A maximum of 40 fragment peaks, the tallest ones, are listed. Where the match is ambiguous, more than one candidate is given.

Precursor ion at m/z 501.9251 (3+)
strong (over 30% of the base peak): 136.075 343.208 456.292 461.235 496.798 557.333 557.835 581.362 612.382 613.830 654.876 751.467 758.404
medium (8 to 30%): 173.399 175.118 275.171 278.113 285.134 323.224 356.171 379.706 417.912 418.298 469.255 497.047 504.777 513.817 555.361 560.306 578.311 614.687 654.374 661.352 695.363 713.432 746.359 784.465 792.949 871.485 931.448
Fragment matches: 275.171 [y3+]; 461.235 [y5+]; 560.306 [y6+]; 661.352 [y7+]; 758.404 [y8+]; 379.706 [y8++]; 871.485 [y9+]; 504.777 [y10++]; 578.311 [y11++]; 613.830 [y12++]; 695.363 [y13++]; 278.113 [b3+]; 746.359 [b7+]; 356.171 [int(AFH)]; 469.255 [int(AFHL)]; 136.075 [imm Y]
Interpretation: GGYAFHLPTVADAGK, probability 99%
Mods: none | Matched intensity: 41% | Backbone bonds with an ion: 10 of 14 | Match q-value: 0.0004 | Organism: Ferrimicrobium acidiphilum | Neutral mass: 1502.753 Da | Termini: one end was not made by the enzyme | Order taken from the database: A11-D12, A13-K15

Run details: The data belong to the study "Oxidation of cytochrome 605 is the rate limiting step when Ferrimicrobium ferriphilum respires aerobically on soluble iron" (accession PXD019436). Derived from Ferrimicrobium acidiphilum DSM 19497. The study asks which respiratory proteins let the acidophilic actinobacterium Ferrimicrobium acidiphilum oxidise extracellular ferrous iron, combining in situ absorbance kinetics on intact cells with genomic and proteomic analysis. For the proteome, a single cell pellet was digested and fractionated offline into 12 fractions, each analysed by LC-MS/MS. The sample: run type: fraction series; strain: DSM 19497; material: cells; fraction: basic reverse phase fraction 11. The protease used was trypsin. Note that the data were acquired on Orbitrap Fusion with HCD fragmentation.